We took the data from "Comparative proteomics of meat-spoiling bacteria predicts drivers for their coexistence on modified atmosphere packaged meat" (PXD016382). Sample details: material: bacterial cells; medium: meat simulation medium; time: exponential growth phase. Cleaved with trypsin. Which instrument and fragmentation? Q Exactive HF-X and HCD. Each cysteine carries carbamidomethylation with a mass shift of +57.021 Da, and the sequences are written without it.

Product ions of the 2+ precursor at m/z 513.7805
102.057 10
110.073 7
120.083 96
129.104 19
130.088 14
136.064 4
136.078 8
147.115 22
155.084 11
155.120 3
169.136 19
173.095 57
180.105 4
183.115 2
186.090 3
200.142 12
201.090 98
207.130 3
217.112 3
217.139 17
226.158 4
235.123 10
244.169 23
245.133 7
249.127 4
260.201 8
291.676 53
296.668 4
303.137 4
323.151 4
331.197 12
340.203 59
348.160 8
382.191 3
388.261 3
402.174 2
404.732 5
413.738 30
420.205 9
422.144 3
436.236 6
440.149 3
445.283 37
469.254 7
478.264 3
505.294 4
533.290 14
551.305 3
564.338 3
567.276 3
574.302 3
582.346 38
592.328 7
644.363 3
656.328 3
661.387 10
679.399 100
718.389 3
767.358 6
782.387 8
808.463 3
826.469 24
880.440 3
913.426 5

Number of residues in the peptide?
It has 9 residues.

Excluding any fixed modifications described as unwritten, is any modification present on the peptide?
No, nothing to report.

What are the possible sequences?
- AEFPHGQLK: very high

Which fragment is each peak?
[(679.399, "y6"), (201.090, "b2"), (120.083, "F immonium"), (340.203, "y6++"), (173.095, "a2"), (291.676, "y5++"), (582.346, "y5"), (445.283, "y4"), (413.738, "y7++"), (826.469, "y7"), (147.115, "y1"), (129.104, "y1-H2O"), (130.088, "y1-NH3"), (533.290, "int. PHGQL"), (235.123, "int. PH"), (102.057, "E immonium"), (420.205, "int. PHGQ"), (348.160, "b3"), (260.201, "y2"), (469.254, "y8-H2O++"), (245.133, "int. FP"), (110.073, "H immonium"), (436.236, "int. HGQL"), (767.358, "b7"), (323.151, "int. HGQ"), (186.090, "int. GQ"), (880.440, "b8"), (478.264, "y8++"), (388.261, "y3"), (382.191, "int. FPH")]

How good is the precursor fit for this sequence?
The mass error is +16.6 ppm, as the calculated m/z is 513.7720.

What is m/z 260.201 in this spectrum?
The peak at m/z 260.201 is y2: the last 2 residues (LK), charge 1+.

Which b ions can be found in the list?
b2, b3, b7 and b8.